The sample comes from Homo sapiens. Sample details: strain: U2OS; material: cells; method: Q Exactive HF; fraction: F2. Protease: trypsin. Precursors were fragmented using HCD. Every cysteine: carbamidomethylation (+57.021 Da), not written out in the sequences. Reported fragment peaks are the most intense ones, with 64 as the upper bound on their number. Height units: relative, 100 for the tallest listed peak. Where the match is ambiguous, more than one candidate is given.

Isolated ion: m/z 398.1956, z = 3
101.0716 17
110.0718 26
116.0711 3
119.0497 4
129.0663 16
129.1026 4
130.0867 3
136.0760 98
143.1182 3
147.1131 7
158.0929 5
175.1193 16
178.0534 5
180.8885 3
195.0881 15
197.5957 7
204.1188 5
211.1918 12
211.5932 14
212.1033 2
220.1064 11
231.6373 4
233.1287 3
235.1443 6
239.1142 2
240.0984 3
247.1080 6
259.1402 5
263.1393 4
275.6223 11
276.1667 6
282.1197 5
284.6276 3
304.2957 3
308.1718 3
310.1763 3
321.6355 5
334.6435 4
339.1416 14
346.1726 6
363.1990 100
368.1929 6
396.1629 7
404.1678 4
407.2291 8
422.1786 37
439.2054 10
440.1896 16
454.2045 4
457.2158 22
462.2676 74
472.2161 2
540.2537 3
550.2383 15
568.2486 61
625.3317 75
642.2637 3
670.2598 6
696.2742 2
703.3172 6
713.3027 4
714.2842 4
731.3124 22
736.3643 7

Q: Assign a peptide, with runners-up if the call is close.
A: HGSGTQYVSTR (99%)

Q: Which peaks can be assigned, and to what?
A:
101.07: imm Q
110.07: imm H
136.08: imm Y
158.09: y1-NH3
175.12: y1
195.09: b2
211.59: b5-H2O 2+
231.64: y4 2+
235.14: int. YV-CO
259.14: y2-NH3
263.14: int. YV
275.62: b6-H2O 2+
276.17: y2
282.12: b3
284.63: b6 2+
339.14: b4
346.17: y3-NH3
363.20: y3
368.19: y6-H2O 2+
422.18: b5-H2O
440.19: b5
462.27: y4
540.25: a6
550.24: b6-H2O
568.25: b6
625.33: y5
703.32: a7
713.30: b7-H2O
714.28: b7-NH3
731.31: b7
736.36: y6-NH3

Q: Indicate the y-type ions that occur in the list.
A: y1, y2, y3, y4 and y5.

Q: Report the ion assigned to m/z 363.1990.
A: Peak at m/z 363.1990, assigned y3: the last 3 residues (STR), charge 1+.

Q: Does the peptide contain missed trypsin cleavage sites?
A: Count: 0.

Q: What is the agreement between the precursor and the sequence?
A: Using the theoretical m/z of 398.1950, one obtains an error of +1.4 ppm.